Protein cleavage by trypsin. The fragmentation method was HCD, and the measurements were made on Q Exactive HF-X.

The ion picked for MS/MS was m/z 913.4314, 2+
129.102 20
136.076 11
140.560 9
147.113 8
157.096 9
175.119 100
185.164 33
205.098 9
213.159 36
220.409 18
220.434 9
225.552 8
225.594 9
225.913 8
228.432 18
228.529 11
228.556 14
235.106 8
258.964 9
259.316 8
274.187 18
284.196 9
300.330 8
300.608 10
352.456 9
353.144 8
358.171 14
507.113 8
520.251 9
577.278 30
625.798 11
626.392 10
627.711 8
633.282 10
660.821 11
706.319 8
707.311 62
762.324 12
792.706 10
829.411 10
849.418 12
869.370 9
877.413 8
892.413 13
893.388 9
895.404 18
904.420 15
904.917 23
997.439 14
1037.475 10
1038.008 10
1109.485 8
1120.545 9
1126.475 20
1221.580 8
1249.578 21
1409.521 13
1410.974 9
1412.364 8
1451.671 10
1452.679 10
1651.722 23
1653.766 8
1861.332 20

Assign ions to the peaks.
y1 at 175.119 | y5 at 577.278 | y6 at 706.319 | y7 at 869.370 | y8 at 997.439 | y9 at 1126.475 | y11++ at 707.311 | b2 at 213.159 | b3 at 284.196 | b7 at 829.411 | b9 at 1120.545 | b10 at 1249.578 | b11++ at 660.821 | b12 at 1451.671 | b14 at 1651.722 | y3-NH3 at 358.171 | y10-NH3++ at 633.282 | a2 at 185.164 | precursor-H2O++ at 904.420 | precursor-NH3++ at 904.917 | immonium Y at 136.076 | b12 M+1 at 1452.679

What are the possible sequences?
VLAEMREQYEAMAER (prob. 99%)

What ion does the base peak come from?
Peak m/z 175.119 -> y1: the last residue (R), charge 1+.

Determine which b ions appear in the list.
b2, b3, b7, b9, b10, b11, b12 and b14.

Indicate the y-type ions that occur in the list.
y1, y5, y6, y7, y8, y9 and y11.

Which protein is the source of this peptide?
Keratin, type I cytoskeletal 13 (KRT13, P13646), residues 273 to 287.